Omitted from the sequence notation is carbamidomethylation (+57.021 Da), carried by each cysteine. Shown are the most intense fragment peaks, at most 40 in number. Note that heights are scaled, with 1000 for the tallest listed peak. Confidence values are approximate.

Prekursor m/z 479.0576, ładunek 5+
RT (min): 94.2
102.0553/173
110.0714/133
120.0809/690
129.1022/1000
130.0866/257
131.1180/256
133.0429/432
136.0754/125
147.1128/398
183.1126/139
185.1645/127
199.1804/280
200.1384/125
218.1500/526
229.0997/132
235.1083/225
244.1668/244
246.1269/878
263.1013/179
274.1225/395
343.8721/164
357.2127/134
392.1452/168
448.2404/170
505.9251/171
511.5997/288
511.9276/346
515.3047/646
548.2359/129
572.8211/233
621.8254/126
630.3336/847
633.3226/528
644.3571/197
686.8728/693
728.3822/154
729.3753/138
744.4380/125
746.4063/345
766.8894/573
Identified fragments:
102.0553 → immonium E
120.0809 → immonium F
129.1022 → y1-H2O
130.0866 → y1-NH3
133.0429 → immonium C(cam)
147.1128 → y1
200.1384 → y2-H2O
218.1500 → y2
235.1083 → int DF-CO
246.1269 → int LC-CO
263.1013 → int DF
274.1225 → int LC
343.8721 → y9^3
357.2127 → b3
392.1452 → int DFE
448.2404 → y4
511.5997 → y13^3
515.3047 → y9^2
572.8211 → y10^2
621.8254 → y11-NH3^2
630.3336 → y11^2
633.3226 → b5
644.3571 → y6
686.8728 → y12^2
729.3753 → b6-NH3
746.4063 → b6
766.8894 → y13^2
Peptide: LKDFELLCLDDTRKPVTEAK
Confidence in the match: 99%
Modified residues: only the fixed ones | Mass error: +0.0 ppm | Share of listed intensity explained: 82% | Bond coverage: 12 of 19 | Source protein: Lactotransferrin (Ltf, P08071) | Protein's organism: Mus musculus

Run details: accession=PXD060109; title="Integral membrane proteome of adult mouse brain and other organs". Organism of origin: Mus musculus. Conditions of this sample: genotype: wild type; material: spleen; extract: integral membrane fraction (carbonate-extracted); time: adult. Cleavage enzyme: trypsin.